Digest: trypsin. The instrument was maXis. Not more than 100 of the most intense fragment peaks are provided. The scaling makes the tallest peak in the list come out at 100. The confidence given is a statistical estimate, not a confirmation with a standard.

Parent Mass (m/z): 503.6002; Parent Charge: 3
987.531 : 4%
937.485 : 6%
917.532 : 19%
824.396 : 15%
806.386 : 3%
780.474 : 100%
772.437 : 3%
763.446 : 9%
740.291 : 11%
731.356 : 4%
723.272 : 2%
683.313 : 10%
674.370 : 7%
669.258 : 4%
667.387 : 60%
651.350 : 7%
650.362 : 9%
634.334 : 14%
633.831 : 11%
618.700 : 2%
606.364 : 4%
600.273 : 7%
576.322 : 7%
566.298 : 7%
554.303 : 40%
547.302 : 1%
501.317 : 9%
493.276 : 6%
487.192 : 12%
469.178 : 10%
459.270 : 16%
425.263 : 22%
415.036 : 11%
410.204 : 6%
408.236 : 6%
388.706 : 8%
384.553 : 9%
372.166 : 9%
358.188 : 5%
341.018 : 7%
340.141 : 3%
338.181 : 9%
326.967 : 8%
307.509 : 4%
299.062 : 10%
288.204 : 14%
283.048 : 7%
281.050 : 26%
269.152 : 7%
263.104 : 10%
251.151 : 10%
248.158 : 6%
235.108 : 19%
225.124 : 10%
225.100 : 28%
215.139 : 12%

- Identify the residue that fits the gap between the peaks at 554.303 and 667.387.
  That is a gap of 113.084, so it matches leucine or isoleucine (L/I) (residue mass 113.084).

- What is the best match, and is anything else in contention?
  ELDFSHLLEHLR
Match probability: 0.99
Competing matches: -

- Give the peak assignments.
  215.139 (a2+) | 225.100 (internal SH) | 225.124 (b2-H2O+) | 235.108 (internal FS) | 251.151 (internal HL) | 263.104 (internal DF) | 288.204 (y2+) | 338.181 (internal SHL) | 372.166 (internal FSH) | 408.236 (y3-NH3+) | 425.263 (y3+) | 459.270 (y7++) | 487.192 (internal DFSH) | 493.276 (internal HLLE) | 554.303 (y4+) | 576.322 (y9++) | 633.831 (y10++) | 634.334 (y10++ M+1) | 650.362 (y5-NH3+) | 667.387 (y5+) | 763.446 (y6-NH3+) | 780.474 (y6+) | 824.396 (b7-H2O+) | 917.532 (y7+) | 937.485 (b8-H2O+) | 987.531 (y8-NH3+)

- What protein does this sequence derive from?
  Conserved oligomeric Golgi complex subunit 3 (COG3, F4HQ84), residues 589 to 600; it is shared, with other genes numbering 2.

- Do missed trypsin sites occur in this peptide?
  Zero missed sites.

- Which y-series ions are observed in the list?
  y2, y3, y4, y5, y6, y7, y9 and y10.

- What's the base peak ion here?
  The peak at m/z 780.474 is y6+: the last 6 residues (LLEHLR), charge 1+.